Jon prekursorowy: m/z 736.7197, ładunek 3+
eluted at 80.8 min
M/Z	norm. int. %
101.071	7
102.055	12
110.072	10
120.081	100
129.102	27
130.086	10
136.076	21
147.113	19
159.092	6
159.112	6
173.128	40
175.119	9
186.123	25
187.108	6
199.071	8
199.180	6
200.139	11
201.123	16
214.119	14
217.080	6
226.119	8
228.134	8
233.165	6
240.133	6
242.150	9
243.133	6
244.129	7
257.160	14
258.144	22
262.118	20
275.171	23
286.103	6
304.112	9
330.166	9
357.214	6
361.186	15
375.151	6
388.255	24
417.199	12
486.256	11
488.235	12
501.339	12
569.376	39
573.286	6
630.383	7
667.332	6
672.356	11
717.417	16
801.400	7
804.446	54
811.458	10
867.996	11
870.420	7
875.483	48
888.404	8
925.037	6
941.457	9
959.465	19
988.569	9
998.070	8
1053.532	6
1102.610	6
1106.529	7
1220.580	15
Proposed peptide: DKLESVESAFNLASSEIIQK
Match probability: 99%
Mods: none | Calculated monoisotopic mass: 2207.1321 Da | Backbone bonds with an ion: 17 of 19 | Source protein: CENP-meta, isoform C (cmet, Q9VKI0) | Location: 710-729 | Measured neutral mass: 2207.137 Da
Peak assignments:
- 120.081: immonium F
- 804.446: y(7)
- 875.483: y(8)
- 129.102: y(1)-H2O
- 388.255: y(3)
- 275.171: y(2)
- 258.144: y(2)-NH3
- 262.118: int FN
- 147.113: y(1)
- 959.465: b(9)
- 717.417: y(6)
- 1220.580: b(11)
- 257.160: y(2)-H2O
- 417.199: int SSEI
- 102.055: immonium E
- 501.339: y(4)
- 200.139: int NL-CO
- 486.256: b(4)
- 672.356: b(6)
- 130.086: y(1)-NH3
- 304.112: int SSE
- 242.150: int IQ
- 330.166: int LES
- 941.457: b(9)-H2O
- 988.569: y(9)
- 226.119: b(2)-H2O
- 228.134: int NL
- 199.071: int ES-H2O
- 801.400: b(7)
- 1106.529: b(10)
- 244.129: b(2)
- 101.071: immonium Q
- 870.420: b(8)-H2O
- 630.383: y(5)
- 159.112: int SV-CO
- 1102.610: y(10)
- 217.080: int ES
- 243.133: int LE
- 667.332: b(12)²⁺
- 375.151: int ASSE
- 286.103: int SSE-H2O
- 187.108: int SV
- 573.286: b(5)
- 357.214: b(3)

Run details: The biological source of the sample is Drosophila melanogaster. Digestion was done with trypsin. For these measurements the instrument was Q Exactive and fragmentation was done by HCD.